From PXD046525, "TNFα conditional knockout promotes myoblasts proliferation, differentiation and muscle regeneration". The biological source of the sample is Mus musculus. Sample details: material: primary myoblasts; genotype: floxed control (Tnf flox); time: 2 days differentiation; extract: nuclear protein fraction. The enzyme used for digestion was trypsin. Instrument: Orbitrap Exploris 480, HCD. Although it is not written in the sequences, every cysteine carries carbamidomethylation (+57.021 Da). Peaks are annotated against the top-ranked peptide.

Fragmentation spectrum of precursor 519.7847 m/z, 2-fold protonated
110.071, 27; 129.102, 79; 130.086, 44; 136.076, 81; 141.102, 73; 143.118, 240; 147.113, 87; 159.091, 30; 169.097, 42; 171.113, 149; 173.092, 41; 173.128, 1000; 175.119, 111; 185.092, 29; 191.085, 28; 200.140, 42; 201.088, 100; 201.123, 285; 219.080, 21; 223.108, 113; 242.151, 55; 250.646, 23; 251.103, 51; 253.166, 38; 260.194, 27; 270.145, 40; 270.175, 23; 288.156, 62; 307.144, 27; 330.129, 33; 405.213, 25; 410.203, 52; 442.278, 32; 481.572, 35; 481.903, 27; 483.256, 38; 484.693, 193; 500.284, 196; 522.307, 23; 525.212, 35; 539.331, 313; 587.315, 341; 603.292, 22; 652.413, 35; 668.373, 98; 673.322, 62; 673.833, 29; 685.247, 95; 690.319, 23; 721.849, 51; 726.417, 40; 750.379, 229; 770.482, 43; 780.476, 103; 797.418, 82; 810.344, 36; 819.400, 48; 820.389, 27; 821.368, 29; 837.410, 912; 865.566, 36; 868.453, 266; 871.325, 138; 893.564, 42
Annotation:
| m/z | ion |
|---|---|
| 175.119 | y1+ |
| 442.278 | y4+ |
| 539.331 | y5+ |
| 668.373 | y6+ |
| 797.418 | y7+ |
| 868.453 | y8+ |
| 171.113 | b2+ |
| 242.151 | b3+ |
| 522.307 | y5-NH3+ |
| 143.118 | a2+ |
| 330.129 | int AEE |
Best match: AVAEEPPGLR (very strong)
Formula: C45H75N13O15
Precursor error: +4.1 ppm
Cleavages seen: 6 of 9
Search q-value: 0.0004
Protein match: ATP-binding cassette sub-family F member 1 (Abcf1, Q6P542)
Species: Mus musculus
Order not shown by the fragments: A1-V2, P7-L9